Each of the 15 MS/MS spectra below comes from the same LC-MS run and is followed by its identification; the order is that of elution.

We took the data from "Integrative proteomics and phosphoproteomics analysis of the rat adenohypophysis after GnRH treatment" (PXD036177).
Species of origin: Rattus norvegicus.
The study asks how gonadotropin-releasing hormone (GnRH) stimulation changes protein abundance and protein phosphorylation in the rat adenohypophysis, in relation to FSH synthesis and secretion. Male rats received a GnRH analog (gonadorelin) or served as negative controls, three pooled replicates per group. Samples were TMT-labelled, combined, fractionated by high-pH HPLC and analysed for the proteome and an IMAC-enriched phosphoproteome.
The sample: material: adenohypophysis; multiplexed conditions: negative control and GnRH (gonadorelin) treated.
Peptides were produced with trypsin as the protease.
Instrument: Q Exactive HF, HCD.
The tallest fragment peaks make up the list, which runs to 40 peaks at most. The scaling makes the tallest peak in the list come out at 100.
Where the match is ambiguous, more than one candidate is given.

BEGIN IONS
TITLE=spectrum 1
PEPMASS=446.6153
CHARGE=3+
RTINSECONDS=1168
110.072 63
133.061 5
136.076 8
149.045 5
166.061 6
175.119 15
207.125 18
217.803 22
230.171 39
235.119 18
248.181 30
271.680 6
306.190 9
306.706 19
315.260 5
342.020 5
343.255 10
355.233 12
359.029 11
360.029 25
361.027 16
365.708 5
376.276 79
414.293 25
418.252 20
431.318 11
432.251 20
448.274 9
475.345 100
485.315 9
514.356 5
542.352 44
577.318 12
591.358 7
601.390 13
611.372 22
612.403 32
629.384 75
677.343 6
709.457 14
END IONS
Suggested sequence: [TMT6plex]-LAQSPHVK[TMT6plex]
Confidence: 0.99
Also possible: n/a
Peaks accounted for:
m/z 110.07: Imm-H
m/z 207.13: PH-CO internal
m/z 230.17: tag ion
m/z 235.12: PH internal
m/z 306.71: y3^2+
m/z 315.26: a1
m/z 343.26: b1
m/z 355.23: y4^2+
m/z 376.28: y1
m/z 414.29: b2
m/z 432.25: b6^2+
m/z 475.35: y2
m/z 514.36: a3
m/z 542.35: b3
m/z 601.39: a4
m/z 611.37: b4-H2O
m/z 612.40: y3
m/z 629.38: b4
m/z 709.46: y4

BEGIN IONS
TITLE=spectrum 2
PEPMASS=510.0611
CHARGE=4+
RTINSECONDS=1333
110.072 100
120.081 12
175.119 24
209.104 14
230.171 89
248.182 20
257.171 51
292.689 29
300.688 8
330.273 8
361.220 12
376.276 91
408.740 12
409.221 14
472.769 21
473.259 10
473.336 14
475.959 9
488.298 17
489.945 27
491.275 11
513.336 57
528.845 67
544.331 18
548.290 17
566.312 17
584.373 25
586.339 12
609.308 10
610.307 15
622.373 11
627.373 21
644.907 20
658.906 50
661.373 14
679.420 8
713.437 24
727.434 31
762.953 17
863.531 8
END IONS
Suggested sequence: [TMT6plex]-VEQLK[TMT6plex]PYHAHK[TMT6plex]
Confidence: 0.99
Also possible: n/a
Peaks accounted for:
m/z 110.07: Imm-H
m/z 209.10: HA internal
m/z 230.17: tag ion
m/z 257.17: y2^2+
m/z 292.69: y3^2+
m/z 361.22: y4^2+
m/z 376.28: y1
m/z 491.28: y6^2+
m/z 513.34: y2
m/z 528.85: b5^2+
m/z 584.37: y3
m/z 586.34: b3
m/z 658.91: b7^2+
m/z 727.43: b8^2+
m/z 762.95: b9^2+

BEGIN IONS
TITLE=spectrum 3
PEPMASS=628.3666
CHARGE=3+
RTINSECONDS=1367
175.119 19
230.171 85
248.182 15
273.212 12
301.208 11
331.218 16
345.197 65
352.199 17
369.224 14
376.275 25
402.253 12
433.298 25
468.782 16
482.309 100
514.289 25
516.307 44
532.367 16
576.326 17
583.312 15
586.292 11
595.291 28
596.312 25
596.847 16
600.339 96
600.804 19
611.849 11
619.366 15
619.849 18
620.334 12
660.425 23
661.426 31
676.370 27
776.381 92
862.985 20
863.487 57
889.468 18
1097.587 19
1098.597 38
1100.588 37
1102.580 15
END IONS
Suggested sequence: [TMT6plex]-GK[TMT6plex]YEGASAEVGK[TMT6plex]
Confidence: 0.90
Also possible: n/a
Peaks accounted for:
m/z 230.17: tag ion
m/z 376.28: y1
m/z 433.30: y2
m/z 468.78: b4^2+
m/z 532.37: y3
m/z 576.33: b7^2+
m/z 611.85: b8^2+
m/z 620.33: y10^2+
m/z 676.37: b9^2+
Another precursor seems to contribute: [TMT6plex]-TAVC[Carbamidomethyl]DIPPR [z=2] - y1 175.12, y3 369.22, b2 402.25, y4 482.31, b5 776.38, b6 889.47

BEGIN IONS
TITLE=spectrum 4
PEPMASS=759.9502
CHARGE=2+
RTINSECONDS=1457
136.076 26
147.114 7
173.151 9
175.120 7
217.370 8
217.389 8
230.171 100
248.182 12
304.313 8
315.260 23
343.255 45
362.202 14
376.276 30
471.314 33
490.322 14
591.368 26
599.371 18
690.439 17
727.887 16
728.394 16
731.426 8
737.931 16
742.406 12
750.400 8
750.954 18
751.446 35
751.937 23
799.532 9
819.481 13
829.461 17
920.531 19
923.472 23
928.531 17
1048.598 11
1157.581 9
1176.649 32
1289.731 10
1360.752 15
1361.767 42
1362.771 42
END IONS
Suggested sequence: [TMT6plex]-IQQTEVTNK[TMT6plex]
Confidence: 0.99
Also possible: n/a
Peaks accounted for:
m/z 230.17: tag ion
m/z 315.26: a1
m/z 343.26: b1
m/z 376.28: y1
m/z 471.31: b2
m/z 490.32: y2
m/z 591.37: y3
m/z 599.37: b3
m/z 690.44: y4
m/z 750.95: precursor-H2O^2+
m/z 751.45: precursor-NH3^2+
m/z 819.48: y5
m/z 829.46: b5
m/z 920.53: y6
m/z 928.53: b6
m/z 1048.60: y7
m/z 1176.65: y8

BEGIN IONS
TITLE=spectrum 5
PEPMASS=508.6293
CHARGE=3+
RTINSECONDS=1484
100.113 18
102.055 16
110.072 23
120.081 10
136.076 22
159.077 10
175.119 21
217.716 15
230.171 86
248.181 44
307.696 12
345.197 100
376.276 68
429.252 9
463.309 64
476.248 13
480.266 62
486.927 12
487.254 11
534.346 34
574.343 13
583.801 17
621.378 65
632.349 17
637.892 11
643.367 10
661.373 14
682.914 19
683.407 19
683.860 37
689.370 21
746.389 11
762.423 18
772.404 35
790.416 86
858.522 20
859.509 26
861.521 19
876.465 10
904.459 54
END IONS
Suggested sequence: [TMT6plex]-TVSDGTISASK[TMT6plex]
Confidence: 0.99
Also possible: n/a
Peaks accounted for:
m/z 230.17: tag ion
m/z 376.28: y1
m/z 463.31: y2
m/z 534.35: y3
m/z 621.38: y4
m/z 632.35: b4
m/z 661.37: a5
m/z 689.37: b5
m/z 762.42: a6
m/z 772.40: b6-H2O
m/z 790.42: b6

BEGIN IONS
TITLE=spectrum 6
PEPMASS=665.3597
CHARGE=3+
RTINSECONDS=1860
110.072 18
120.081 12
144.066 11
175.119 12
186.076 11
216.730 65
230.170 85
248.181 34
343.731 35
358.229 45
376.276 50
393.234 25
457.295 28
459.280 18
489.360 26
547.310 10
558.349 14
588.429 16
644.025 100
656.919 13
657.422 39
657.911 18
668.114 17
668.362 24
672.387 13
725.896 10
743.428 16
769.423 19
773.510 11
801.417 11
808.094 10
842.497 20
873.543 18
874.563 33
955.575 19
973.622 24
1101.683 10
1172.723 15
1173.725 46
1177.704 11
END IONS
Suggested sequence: [TMT6plex]-YPGM[Oxidation]PSFAPDK[TMT6plex]PGR
Confidence: 0.90
Also possible: n/a
Peaks accounted for:
m/z 120.08: Imm-F
m/z 175.12: y1
m/z 230.17: tag ion
m/z 343.73: y4^2+
m/z 393.23: b1
m/z 547.31: b3
m/z 644.03: precursor-CH4SO^3+
m/z 769.42: y13-CH4SO^2+
m/z 801.42: y13^2+

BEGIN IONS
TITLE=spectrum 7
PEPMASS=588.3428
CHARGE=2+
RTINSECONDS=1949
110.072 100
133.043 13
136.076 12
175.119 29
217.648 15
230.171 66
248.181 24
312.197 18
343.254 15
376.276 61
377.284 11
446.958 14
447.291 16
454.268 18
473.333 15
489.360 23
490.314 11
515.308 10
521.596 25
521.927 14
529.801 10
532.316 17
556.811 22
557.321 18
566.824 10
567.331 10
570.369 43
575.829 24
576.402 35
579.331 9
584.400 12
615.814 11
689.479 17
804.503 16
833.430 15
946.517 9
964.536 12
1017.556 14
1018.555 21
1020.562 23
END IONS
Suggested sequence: [TMT6plex]-LLQMQASR
Confidence: 0.90
Also possible: n/a
Peaks accounted for:
m/z 175.12: y1
m/z 230.17: tag ion
m/z 343.25: b1
m/z 579.33: precursor-H2O^2+
m/z 584.40: b3
m/z 833.43: y7

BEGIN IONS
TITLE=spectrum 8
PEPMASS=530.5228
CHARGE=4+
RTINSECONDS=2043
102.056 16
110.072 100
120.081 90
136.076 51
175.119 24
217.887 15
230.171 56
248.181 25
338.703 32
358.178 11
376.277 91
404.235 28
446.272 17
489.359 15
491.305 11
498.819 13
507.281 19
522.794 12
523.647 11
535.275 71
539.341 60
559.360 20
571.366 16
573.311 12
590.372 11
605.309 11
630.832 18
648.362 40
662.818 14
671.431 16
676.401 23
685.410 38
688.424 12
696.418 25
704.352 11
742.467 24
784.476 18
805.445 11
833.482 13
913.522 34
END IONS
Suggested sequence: [TMT6plex]-SSMLFDTM[Oxidation]QHHLALSR
Confidence: 0.99
Also possible: n/a
Peaks accounted for:
m/z 110.07: Imm-H
m/z 120.08: Imm-F
m/z 175.12: y1
m/z 230.17: tag ion
m/z 404.24: b2
m/z 446.27: y4
m/z 507.28: a3
m/z 535.28: b3
m/z 559.36: y5
m/z 573.31: y10-CH4SO^2+
m/z 605.31: y10^2+
m/z 648.36: b4
m/z 662.82: y11^2+
m/z 696.42: y6
m/z 833.48: y7

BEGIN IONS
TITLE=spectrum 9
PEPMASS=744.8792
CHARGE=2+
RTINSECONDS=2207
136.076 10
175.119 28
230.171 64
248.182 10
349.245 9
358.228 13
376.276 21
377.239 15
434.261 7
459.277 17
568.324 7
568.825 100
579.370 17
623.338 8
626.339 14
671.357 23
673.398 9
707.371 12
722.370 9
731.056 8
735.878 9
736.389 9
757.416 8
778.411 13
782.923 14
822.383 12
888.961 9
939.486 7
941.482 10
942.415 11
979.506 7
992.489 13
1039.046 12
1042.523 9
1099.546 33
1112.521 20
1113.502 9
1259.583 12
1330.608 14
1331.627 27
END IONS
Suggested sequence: [TMT6plex]-FGLC[Carbamidomethyl]AYTSQGR
Confidence: 0.99
Also possible: n/a
Peaks accounted for:
m/z 136.08: Imm-Y
m/z 175.12: y1
m/z 230.17: tag ion
m/z 349.25: a1
m/z 377.24: b1
m/z 434.26: b2
m/z 707.37: b4
m/z 735.88: precursor-H2O^2+
m/z 778.41: b5
m/z 941.48: b6
m/z 942.42: y8
m/z 1042.52: b7
m/z 1112.52: y10

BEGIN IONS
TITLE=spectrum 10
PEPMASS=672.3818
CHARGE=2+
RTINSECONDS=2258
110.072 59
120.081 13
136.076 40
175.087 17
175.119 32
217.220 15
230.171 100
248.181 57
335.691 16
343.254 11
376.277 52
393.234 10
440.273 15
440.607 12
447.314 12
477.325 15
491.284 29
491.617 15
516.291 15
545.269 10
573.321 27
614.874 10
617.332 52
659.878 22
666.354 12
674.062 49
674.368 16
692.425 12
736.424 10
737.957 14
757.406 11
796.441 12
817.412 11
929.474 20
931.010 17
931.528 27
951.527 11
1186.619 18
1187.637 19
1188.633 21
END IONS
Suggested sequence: [TMT6plex]-YSVLVASGYR
Confidence: 0.90
Also possible: n/a
Peaks accounted for:
m/z 136.08: Imm-Y
m/z 175.12: y1
m/z 230.17: tag ion
m/z 393.23: b1
m/z 692.43: b4
m/z 931.53: b7-H2O
m/z 951.53: y9

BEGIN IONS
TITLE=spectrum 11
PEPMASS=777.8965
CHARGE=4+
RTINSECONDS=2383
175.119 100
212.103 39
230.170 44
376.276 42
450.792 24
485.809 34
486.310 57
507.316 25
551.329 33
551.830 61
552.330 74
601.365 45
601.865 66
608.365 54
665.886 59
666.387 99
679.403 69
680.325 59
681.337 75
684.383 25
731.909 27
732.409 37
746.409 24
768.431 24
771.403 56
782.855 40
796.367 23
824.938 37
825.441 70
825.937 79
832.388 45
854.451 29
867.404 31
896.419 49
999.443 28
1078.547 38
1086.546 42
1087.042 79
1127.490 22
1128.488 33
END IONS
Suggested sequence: [TMT6plex]-DLENHHNSDC[Carbamidomethyl]LVQLSNPNIATMK[TMT6plex]
Confidence: 0.90
Also possible: n/a
Peaks accounted for:
m/z 230.17: tag ion
m/z 376.28: y1
m/z 507.32: y2
m/z 608.37: y3
m/z 679.40: y4
m/z 782.86: b11^2+
m/z 832.39: b12^2+
m/z 896.42: b13^2+

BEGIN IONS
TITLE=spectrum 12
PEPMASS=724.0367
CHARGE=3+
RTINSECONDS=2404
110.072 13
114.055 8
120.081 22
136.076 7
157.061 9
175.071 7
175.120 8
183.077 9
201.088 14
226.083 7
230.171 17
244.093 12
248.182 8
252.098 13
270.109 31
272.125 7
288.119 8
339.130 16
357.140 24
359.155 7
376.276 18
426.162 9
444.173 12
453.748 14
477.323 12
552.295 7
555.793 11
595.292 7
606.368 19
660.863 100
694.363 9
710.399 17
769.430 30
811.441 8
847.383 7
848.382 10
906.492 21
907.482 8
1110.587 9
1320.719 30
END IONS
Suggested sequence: [Acetyl]-ASSSSSTTVPLGFHYETK[TMT6plex]
Confidence: 0.99
Also possible: n/a
Peaks accounted for:
m/z 110.07: Imm-H
m/z 114.06: b1
m/z 120.08: Imm-F
m/z 136.08: Imm-Y
m/z 157.06: SS-H2O internal
m/z 175.07: SS internal
m/z 183.08: b2-H2O
m/z 201.09: b2
m/z 230.17: tag ion
m/z 270.11: b3-H2O
m/z 288.12: b3
m/z 357.14: b4-H2O
m/z 376.28: y1
m/z 444.17: b5-H2O
m/z 453.75: y5^2+
m/z 477.32: y2
m/z 552.30: PLGFH internal
m/z 555.79: y7^2+
m/z 606.37: y3
m/z 660.86: y9^2+
m/z 710.40: y10^2+
m/z 769.43: y4
m/z 811.44: y12^2+
m/z 847.38: b16^2+
m/z 906.49: y5
m/z 1110.59: y7
m/z 1320.72: y9

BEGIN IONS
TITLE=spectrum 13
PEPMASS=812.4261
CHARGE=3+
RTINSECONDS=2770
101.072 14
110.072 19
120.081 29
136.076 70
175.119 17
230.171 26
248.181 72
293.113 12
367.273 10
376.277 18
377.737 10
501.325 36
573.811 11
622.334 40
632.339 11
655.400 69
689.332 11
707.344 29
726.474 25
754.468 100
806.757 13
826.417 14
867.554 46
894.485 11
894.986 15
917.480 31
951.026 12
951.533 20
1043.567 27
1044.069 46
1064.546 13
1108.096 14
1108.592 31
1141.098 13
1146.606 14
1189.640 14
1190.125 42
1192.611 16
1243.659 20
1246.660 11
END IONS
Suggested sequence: [TMT6plex]-SESSSPIFQPPPTEFFRPR
Confidence: 0.90
Also possible: n/a
Peaks accounted for:
m/z 101.07: Imm-Q
m/z 120.08: Imm-F
m/z 175.12: y1
m/z 230.17: tag ion
m/z 573.81: y9^2+
m/z 622.33: y10^2+
m/z 689.33: b5-H2O
m/z 707.34: b5
m/z 806.76: precursor-NH3^3+
m/z 917.48: b7
m/z 1064.55: b8
m/z 1146.61: y9
m/z 1192.61: b9
m/z 1243.66: y10

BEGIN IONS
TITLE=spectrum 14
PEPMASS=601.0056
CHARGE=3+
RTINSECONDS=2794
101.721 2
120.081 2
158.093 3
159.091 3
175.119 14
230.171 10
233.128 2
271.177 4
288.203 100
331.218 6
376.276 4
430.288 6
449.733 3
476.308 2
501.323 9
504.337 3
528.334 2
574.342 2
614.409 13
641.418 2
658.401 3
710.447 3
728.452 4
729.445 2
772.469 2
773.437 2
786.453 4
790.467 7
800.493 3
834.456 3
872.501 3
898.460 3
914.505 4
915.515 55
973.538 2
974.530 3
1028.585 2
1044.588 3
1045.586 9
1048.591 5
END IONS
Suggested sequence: [TMT6plex]-VFISNIPYDM[Oxidation]K[TMT6plex]
Confidence: 0.90
Also possible: n/a
Peaks accounted for:
m/z 120.08: Imm-F
m/z 230.17: tag ion
m/z 376.28: y1
m/z 449.73: y5^2+
m/z 476.31: b2
m/z 574.34: y3-CH4SO
m/z 773.44: b5-NH3
m/z 790.47: b5
m/z 834.46: y5-CH4SO
m/z 898.46: y5

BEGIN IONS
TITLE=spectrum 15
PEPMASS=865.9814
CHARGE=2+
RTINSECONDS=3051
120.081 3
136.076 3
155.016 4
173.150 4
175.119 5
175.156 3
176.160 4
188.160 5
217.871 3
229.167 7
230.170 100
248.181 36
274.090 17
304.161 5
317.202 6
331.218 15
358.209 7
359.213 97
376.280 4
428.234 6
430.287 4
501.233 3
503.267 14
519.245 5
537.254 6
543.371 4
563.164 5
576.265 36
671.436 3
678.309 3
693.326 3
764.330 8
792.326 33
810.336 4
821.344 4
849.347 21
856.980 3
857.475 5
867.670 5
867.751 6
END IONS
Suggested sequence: [TMT6plex]-SLLQSVQEALEER
Confidence: 0.90
Also possible: n/a
Peaks accounted for:
m/z 175.12: y1
m/z 230.17: tag ion
m/z 304.16: y2
m/z 317.20: b1
m/z 430.29: b2
m/z 543.37: b3
m/z 671.44: b4
m/z 856.98: precursor-H2O^2+
m/z 857.48: precursor-H2O^2+ iso1